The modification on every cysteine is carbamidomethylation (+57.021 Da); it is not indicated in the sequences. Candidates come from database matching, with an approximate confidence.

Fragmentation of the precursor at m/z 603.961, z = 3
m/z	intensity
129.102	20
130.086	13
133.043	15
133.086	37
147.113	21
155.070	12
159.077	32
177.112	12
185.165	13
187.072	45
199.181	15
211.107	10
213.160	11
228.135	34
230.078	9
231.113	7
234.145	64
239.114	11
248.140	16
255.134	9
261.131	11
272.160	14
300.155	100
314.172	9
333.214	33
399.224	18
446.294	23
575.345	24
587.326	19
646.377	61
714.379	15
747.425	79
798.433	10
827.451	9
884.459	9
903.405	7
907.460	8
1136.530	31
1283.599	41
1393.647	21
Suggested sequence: DAIVQFN[+0.9840]GGCTAEIVSK
Confidence: 0.95
Elemental formula: C77H124N20O28S
Bond coverage: 13 of 16
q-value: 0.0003
Identified fragments:
147.113  y1
234.145  y2
333.214  y3
446.294  y4
575.345  y5
646.377  y6
747.425  y7
907.460  y8
1136.530  y11
1283.599  y12
187.072  b2
300.155  b3
399.224  b4
129.102  y1-H2O
130.086  y1-NH3
1393.647  y13-H2O
159.077  a2
272.160  a3
185.165  int IV-CO
213.160  int IV
228.135  int VQ
230.078  int N[+0.9840]GG
314.172  int AEI
133.043  immonium C(cam)

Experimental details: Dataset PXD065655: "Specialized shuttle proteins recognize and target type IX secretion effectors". Sample species: Flavobacterium johnsoniae. The sample: strain: CJ1827 (streptomycin-resistant derivative of ATCC 17061); material: cell lysate; medium: Casitone Yeast Extract (CYE); extract: anti-GFP co-immunoprecipitation after DSSO cross-linking. Proteins were proteolysed with trypsin. The experiment used Q Exactive Plus as its mass spectrometer. Multiply charged fragments may be listed at their singly charged m/z, since the data were charge-deconvoluted.